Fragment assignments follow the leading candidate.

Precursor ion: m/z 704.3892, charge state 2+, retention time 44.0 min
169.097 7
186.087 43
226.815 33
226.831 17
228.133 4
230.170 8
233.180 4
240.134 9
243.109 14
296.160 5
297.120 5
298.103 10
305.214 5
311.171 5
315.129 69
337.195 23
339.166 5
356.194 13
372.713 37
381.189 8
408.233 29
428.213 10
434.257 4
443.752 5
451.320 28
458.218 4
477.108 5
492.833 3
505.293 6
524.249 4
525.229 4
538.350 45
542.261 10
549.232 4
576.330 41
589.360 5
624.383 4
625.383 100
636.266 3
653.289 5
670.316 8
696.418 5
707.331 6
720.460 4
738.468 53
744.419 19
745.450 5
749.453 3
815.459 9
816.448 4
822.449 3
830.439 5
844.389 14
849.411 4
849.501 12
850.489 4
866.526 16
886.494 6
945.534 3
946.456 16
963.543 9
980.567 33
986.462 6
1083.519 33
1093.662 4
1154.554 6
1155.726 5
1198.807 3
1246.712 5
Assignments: {"y1 +K(tmtpro)": 451.320, "y2 +S": 538.350, "y3 +S": 625.383, "y4 +L": 738.468, "y5 +Q": 866.526, "y6 +N": 980.567, "y7 +I": 1093.662, "b2 +NA": 186.087, "b3 +E": 315.129, "b4 +I": 428.213, "b5 +N": 542.261, "b6 +Q": 670.316, "y4-H2O": 720.460, "y5-NH3": 849.501, "y6-NH3": 963.543, "b3-H2O": 297.120, "b3-NH3": 298.103, "b5-H2O": 524.249, "b5-NH3": 525.229, "b6-NH3": 653.289, "internal IN": 228.133, "internal NQ": 243.109, "internal INQ": 356.194, "whole tag": 305.214}
Rank 1: NAEINQLSSK(tmtpro)
Reliability: very high, 99%
Mods: a TMTpro tag on K10
Chemical formula: C53[13C]7H103N15[15N]2O21
Theoretical neutral mass: 1406.7690 Da
Intensity explained: 54%
Source protein: PLD phosphodiesterase domain-containing protein (Bd1257, Q6MNJ6)
Position in protein: 91-100
Organism: Bdellovibrio bacteriovorus
Measured neutral mass: 1406.764 Da
Residues whose order the peaks leave open: N1-A2

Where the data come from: Digestion: trypsin. The instrument was Orbitrap Fusion Lumos.